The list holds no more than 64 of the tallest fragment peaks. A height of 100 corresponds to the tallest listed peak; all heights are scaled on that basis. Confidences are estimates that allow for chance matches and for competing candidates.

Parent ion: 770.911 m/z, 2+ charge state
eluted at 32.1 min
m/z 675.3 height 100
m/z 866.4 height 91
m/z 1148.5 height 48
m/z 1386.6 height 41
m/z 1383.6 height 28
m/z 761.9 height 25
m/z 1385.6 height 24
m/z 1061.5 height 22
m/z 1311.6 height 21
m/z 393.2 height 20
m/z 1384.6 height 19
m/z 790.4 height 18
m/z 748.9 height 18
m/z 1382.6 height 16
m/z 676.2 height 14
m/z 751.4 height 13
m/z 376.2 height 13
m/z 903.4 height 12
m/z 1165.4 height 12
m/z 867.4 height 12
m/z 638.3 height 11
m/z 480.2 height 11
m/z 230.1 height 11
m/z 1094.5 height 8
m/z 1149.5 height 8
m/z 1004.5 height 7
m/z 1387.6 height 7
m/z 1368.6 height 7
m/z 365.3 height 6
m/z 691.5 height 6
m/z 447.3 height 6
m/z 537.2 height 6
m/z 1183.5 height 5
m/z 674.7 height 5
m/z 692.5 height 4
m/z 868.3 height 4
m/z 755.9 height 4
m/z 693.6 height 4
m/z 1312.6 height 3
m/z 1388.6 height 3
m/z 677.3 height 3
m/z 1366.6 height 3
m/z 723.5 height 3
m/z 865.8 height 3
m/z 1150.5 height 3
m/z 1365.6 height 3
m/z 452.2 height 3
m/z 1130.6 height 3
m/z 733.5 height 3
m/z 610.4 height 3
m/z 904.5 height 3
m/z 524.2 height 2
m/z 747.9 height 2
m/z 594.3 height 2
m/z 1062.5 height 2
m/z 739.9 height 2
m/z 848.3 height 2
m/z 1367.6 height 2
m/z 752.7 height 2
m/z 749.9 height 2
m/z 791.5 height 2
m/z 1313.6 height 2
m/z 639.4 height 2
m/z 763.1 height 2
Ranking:
  (+229.16)-YSGTLDC(+125.05)AK(+229.16), confident
Theoretical neutral mass: 1539.8009 Da; Matched intensity: 64%; Source protein: Mitochondrial carnitine/acylcarnitine carrier protein (Slc25a20, Q9Z2Z6); Taxon: Mus musculus; Precursor neutral mass: 1539.807 Da; Stretches of unproven order: none
What each peak is: a1 (365.3) | y1 (376.2) | b1 (393.2) | y2 (447.3) | b2 (480.2) | b3 (537.2) | a4 (610.4) | b4 (638.3) | b4 M+1 (639.4) | y3 (675.3) | y3 M+1 (676.2) | b5-H2O (733.5) | b5 (751.4) | precursor-H2O^2 (761.9) | y4 (790.4) | y4 M+1 (791.5) | b6-H2O (848.3) | b6 (866.4) | b6 M+1 (867.4) | y5 (903.4) | y5 M+1 (904.5) | y6 (1004.5) | y7 (1061.5) | y7 M+1 (1062.5) | b7 (1094.5) | y8-H2O (1130.6) | y8 (1148.5) | y8 M+1 (1149.5) | b8 (1165.4)

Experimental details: The biological material was derived from Mus musculus. Protein digestion was performed with trypsin. Mass spectrometer LTQ Orbitrap Velos, fragmentation CID. Low-resolution MS/MS; allow 0.5 m/z on fragment masses.